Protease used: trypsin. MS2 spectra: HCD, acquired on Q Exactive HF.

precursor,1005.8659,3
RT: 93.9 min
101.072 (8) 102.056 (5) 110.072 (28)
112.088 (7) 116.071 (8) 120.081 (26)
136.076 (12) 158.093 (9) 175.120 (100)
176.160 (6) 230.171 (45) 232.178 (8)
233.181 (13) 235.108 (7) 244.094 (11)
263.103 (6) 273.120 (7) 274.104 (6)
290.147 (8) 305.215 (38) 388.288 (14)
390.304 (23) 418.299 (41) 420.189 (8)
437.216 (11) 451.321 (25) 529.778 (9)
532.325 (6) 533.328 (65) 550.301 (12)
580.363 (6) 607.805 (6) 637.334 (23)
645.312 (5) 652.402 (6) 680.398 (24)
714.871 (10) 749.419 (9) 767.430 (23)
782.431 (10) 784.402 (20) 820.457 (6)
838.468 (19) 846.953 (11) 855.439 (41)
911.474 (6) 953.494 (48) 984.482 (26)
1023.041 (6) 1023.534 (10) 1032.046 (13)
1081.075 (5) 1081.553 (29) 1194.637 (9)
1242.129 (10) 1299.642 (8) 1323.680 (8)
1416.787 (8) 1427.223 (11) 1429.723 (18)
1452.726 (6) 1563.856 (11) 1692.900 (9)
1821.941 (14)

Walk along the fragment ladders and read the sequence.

The precursor m/z of 1005.8659 at charge 3+ translates to a neutral mass of 3014.576 Da.

Reading the y ions from the C-terminus, with water plus a proton (19.018) as the start:
y1 175.120: +156.102 = R
y2 290.147: +115.027 = D
y3 437.216: +147.069 = F
y4 550.301: +113.085 = L/I
y5 637.334: +87.033 = S
y6 784.402: +147.068 = F
y7 855.439: +71.037 = A
y8 984.482: +129.043 = E
y9 1416.787: +432.305 = K(+304.21)
y10 1563.856: +147.069 = F
y11 1692.900: +129.044 = E
y12 1821.941: +129.041 = E
How far from the last y ion to MH+? 1193.64 = an unread stretch

In the b series, reading runs from the N-terminus and begins at a proton (1.007):
b1 418.299: +417.292 = L/I with the terminal +304.21
b2 533.328: +115.029 = D
b3 680.398: +147.070 = F
b4 767.430: +87.032 = S
b5 838.468: +71.038 = A
b6 953.494: +115.026 = D
b7 1081.553: +128.059 = Q
b8 1194.637: +113.084 = L/I
b9 1323.680: +129.043 = E
b10 1452.726: +129.046 = E

The peptide comes out as [+304.2071]-IDFSADQIEEFK[+304.2071]EAFSLFDR, calculated mass 3014.552 Da. The mass differences alone cannot distinguish L from I.

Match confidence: 0.99
Peak identities: 101.072 [Imm-Q]; 102.056 [Imm-E]; 112.088 [Imm-R-NH3]; 120.081 [Imm-F]; 158.093 [y1-NH3]; 175.120 [y1]; 235.108 [FS internal]; 244.094 [DQ internal]; 263.103 [DF internal]; 273.120 [y2-NH3]; 274.104 [SAD internal]; 290.147 [y2]; 305.215 [tag ion]; 390.304 [a1]; 418.299 [b1]; 420.189 [y3-NH3]; 437.216 [y3]; 533.328 [b2]; 550.301 [y4]; 637.334 [y5]; 652.402 [a3]; 680.398 [b3]; 749.419 [b4-H2O]; 767.430 [b4]; 782.431 [y10++]; 784.402 [y6]; 820.457 [b5-H2O]; 838.468 [b5]; 846.953 [y11++]; 855.439 [y7]; 911.474 [y12++]; 953.494 [b6]; 984.482 [y8]; 1023.041 [y14-H2O++]; 1023.534 [y14-NH3++]; 1032.046 [y14++]; 1081.075 [b13++]; 1081.553 [b7]; 1194.637 [b8]; 1242.129 [y18++]; 1299.642 [y19++]; 1323.680 [b9]; 1416.787 [y9]; 1452.726 [b10]; 1563.856 [y10]; 1692.900 [y11]; 1821.941 [y12]